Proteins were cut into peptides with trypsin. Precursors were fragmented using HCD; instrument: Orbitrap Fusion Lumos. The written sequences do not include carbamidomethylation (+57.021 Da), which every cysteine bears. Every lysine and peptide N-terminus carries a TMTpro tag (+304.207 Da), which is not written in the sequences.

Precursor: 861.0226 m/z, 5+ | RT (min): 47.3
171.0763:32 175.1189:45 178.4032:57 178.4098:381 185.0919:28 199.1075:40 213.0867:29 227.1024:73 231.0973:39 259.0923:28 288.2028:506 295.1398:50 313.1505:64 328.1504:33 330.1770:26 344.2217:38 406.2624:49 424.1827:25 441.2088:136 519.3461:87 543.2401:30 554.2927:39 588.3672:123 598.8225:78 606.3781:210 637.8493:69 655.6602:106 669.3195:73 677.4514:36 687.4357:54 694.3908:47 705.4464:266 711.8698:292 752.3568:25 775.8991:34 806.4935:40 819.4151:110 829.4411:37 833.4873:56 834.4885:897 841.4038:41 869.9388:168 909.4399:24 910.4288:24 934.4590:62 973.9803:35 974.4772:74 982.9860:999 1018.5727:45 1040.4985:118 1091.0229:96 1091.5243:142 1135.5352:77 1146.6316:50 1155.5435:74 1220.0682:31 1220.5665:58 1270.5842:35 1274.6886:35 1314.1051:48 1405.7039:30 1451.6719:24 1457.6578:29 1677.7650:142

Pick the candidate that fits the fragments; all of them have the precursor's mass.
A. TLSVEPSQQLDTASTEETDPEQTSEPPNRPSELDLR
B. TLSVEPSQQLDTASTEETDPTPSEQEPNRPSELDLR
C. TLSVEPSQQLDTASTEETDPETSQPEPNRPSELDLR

Pick C, TLSVEPSQQLDTASTEETDPETSQPEPNRPSELDLR.

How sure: secure
Identified fragments:
* 175.12 = y1
* 185.09 = internal-PS
* 199.11 = internal-EP-28
* 213.09 = internal-DP
* 227.10 = internal-EP
* 231.10 = internal-TE
* 259.09 = internal-EE
* 288.20 = y2
* 295.14 = internal-PSQ-18
* 313.15 = internal-PSQ
* 328.15 = internal-PET
* 406.26 = b1
* 441.21 = internal-PSQQ
* 519.35 = b2
* 543.24 = internal-PETSQ
* 554.29 = internal-PSQQL
* 588.37 = b3-18
* 598.82 = y10^2
* 606.38 = b3
* 655.66 = y17^3
* 669.32 = internal-PSQQLD
* 677.45 = a4
* 687.44 = b4-18
* 705.45 = b4
* 711.87 = y12^2
* 775.90 = y13^2
* 806.49 = a5
* 819.42 = y14^2
* 829.44 = y7
* 834.49 = b5
* 869.94 = y15^2
* 934.46 = y16^2
* 973.98 = y17-18^2
* 974.48 = y17-17^2
* 982.99 = y17^2
* 1018.57 = b7
* 1040.50 = y18^2
* 1091.02 = y19^2
* 1091.52 = y19^2 13C
* 1146.63 = b8
* 1155.54 = y20^2
* 1220.07 = y21^2
* 1220.57 = y21^2 13C
* 1270.58 = y22^2
* 1274.69 = b9
* 1314.11 = y23^2
* 1405.70 = y12-17
* 1457.66 = y26^2